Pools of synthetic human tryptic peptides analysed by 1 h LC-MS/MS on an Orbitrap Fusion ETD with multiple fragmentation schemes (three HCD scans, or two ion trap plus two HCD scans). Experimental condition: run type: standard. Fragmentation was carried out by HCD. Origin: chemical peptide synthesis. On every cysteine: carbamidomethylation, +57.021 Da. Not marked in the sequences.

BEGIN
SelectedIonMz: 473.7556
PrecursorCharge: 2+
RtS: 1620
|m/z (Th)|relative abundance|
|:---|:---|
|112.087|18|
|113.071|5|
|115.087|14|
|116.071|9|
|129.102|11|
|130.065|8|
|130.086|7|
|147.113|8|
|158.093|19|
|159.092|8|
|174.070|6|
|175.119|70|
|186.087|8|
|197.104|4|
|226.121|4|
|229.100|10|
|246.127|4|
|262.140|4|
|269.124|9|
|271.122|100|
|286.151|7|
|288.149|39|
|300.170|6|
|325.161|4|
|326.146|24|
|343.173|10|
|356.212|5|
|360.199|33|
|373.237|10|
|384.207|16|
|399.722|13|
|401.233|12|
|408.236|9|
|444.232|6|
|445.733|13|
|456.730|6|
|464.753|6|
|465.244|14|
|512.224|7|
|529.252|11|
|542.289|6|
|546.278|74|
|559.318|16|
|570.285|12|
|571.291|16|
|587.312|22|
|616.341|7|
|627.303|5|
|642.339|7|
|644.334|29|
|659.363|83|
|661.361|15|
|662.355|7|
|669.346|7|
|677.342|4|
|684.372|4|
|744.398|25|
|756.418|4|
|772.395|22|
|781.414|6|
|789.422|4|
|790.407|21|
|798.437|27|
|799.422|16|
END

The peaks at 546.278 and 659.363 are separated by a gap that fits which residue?
The gap is 113.085, which matches leucine or isoleucine (L/I), residue mass 113.084.

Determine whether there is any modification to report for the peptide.
No, none to report.

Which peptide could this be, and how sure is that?
MRIWGQR (0.99)

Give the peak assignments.
271.12 [b2-NH3], 659.36 [y5], 546.28 [y4], 175.12 [y1], 288.15 [b2], 360.20 [y3], 644.33 [b5], 798.44 [y6-NH3], 744.40 [a6], 772.40 [b6], 587.31 [b4], 158.09 [y1-NH3], 112.09 [Imm-R-NH3], 559.32 [a4], 384.21 [b3-NH3], 465.24 [parent-NH3^2+], 399.72 [y6-NH3^2+], 570.29 [b4-NH3], 401.23 [b3], 529.25 [y4-NH3], 343.17 [y3-NH3], 373.24 [a3], 408.24 [y6^2+], 159.09 [Imm-W], 186.09 [int GQ], 616.34 [a5], 642.34 [y5-NH3], 286.15 [y2-NH3], 464.75 [parent-H2O^2+], 300.17 [int IW], 627.30 [b5-NH3]

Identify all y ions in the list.
y1, y3, y4, y5 and y6.

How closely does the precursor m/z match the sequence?
Theoretical m/z 473.7556; mass error 0.0 ppm.

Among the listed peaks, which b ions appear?
b2, b3, b4, b5 and b6.

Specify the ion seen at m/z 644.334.
At m/z 644.334: b5, corresponding to the first 5 residues (MRIWG), charge 1+.